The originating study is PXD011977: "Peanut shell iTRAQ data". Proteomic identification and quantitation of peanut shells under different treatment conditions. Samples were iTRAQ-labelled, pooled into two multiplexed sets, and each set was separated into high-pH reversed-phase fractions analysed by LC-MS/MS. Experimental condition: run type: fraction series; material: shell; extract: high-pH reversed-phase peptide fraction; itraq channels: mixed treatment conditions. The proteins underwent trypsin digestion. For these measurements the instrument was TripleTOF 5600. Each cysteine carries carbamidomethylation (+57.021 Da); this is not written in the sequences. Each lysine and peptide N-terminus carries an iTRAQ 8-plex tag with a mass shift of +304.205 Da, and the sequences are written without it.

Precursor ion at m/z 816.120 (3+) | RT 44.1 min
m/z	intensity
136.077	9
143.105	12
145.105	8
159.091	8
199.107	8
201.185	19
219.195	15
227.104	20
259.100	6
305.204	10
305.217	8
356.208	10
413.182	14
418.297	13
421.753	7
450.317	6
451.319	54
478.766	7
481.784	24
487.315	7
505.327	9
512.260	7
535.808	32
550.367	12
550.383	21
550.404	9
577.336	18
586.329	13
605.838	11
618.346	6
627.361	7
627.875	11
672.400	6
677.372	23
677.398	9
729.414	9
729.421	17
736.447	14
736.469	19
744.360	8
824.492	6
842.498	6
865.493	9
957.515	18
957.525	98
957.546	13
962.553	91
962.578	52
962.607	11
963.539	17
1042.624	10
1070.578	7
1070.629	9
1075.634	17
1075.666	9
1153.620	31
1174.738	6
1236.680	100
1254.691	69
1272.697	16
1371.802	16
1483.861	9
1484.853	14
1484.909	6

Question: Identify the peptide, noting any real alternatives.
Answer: LSHSIDLTTVLPEWVK, 99%

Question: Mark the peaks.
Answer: 957.53 is b6, 962.55 is y5, 1254.69 is b9-H2O, 451.32 is y1, 535.81 is b7++, 1153.62 is b8-H2O, 481.78 is y5++, 550.38 is y2, 227.10 is PE internal, 736.47 is y3, 577.34 is b8-H2O++, 1075.63 is y6, 729.42 is b4, 1371.80 is b10, 1272.70 is b9, 413.18 is PEW internal, 1484.85 is b11, 736.45 is y10-H2O++, 418.30 is b1, 586.33 is b8++, 356.21 is b4-H2O++, 1042.62 is a7, 1070.63 is b7, 865.49 is y4, 677.40 is b10-H2O++, 505.33 is b2, 159.09 is W immonium, 199.11 is PE-CO internal, 487.32 is b2-H2O, 421.75 is b5++, 842.50 is b5, 824.49 is b5-H2O, 1174.74 is y7